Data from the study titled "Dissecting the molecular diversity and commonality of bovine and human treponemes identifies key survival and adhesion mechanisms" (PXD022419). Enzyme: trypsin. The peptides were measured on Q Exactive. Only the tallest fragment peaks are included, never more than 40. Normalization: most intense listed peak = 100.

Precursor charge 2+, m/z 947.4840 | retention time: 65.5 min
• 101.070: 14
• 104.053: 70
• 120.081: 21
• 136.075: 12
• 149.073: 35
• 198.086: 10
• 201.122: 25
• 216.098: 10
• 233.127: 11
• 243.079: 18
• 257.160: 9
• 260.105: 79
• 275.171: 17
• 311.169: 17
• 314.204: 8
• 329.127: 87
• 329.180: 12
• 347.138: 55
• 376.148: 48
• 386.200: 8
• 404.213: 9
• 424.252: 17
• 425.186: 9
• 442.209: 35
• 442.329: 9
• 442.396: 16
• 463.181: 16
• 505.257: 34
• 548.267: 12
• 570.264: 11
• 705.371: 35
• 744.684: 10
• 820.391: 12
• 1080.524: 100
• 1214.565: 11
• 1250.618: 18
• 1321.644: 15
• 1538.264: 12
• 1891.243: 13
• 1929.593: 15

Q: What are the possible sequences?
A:
- MQSIIAGIPYDSLTEQK (0.99)

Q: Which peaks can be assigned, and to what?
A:
- 101.070: imm Q
- 104.053: imm M
- 136.075: imm Y
- 198.086: int. QS-H2O
- 201.122: int. SI
- 216.098: int. QS
- 243.079: b(2)-NH3
- 257.160: y(2)-H2O
- 260.105: b(2)
- 275.171: y(2)
- 311.169: int. QSI-H2O
- 314.204: int. SII
- 329.127: b(3)-H2O
- 329.180: int. QSI
- 347.138: b(3)
- 376.148: int. PYD
- 386.200: y(3)-H2O
- 404.213: y(3)
- 442.209: b(4)-H2O
- 463.181: int. PYDS
- 505.257: y(4)
- 705.371: y(6)
- 820.391: y(7)
- 1080.524: y(9)
- 1250.618: y(11)
- 1321.644: y(12)

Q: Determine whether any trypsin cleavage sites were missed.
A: No missed cleavages.

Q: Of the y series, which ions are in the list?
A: y2, y3, y4, y6, y7, y9, y11 and y12.

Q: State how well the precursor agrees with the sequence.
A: Since the calculated m/z is 947.4850, the error works out to -1.0 ppm.